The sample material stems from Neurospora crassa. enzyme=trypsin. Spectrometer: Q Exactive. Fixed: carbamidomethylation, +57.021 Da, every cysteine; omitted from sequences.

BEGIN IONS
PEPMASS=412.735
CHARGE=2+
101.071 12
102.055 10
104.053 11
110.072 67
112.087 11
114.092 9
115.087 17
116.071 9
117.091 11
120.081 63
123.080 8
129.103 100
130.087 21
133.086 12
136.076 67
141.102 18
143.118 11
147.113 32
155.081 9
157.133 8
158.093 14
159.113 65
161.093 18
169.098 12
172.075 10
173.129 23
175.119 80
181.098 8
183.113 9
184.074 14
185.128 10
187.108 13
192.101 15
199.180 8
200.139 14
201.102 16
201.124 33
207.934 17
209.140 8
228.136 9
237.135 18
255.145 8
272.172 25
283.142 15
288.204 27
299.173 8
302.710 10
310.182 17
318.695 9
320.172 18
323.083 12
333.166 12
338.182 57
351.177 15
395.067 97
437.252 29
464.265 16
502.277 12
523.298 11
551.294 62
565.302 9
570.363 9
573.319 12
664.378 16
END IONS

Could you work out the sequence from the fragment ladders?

Precursor m/z 412.735, charge 2+, neutral mass 823.455 Da.

Starting from a proton (1.007), the b series reads from the N-terminus:
b2 201.124: +200.117 = possibly L/I + S, or T + V (order not shown)
b3 338.182: +137.058 = H
b4 437.252: +99.070 = V
b5 551.294: +114.042 = N
b6 664.378: +113.084 = L/I
Difference between MH+ less water and the last b ion: 142.07 = a gap consistent with A + A

So far the sequence reads <gap 200.117>HVNL<gap 142.07>, with masses in place of the unread parts. Leu and Ile weigh the same, so both are written L.

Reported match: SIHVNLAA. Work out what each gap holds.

Gap 200.117 -> SI (200.116)
Gap 142.07 -> AA (142.074)
Peptide mass: 823.455 Da (calculated).

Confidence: probable, 95%
Fragment matches: H immonium 110.07, b5 551.29, b3 338.18, b2 201.12, b4 437.25, a2 173.13, b3-H2O 320.17, y2 161.09, b6 664.38, IHVN internal 464.27, HVN internal 351.18, a5 523.30, b2-H2O 183.11, NLA internal 299.17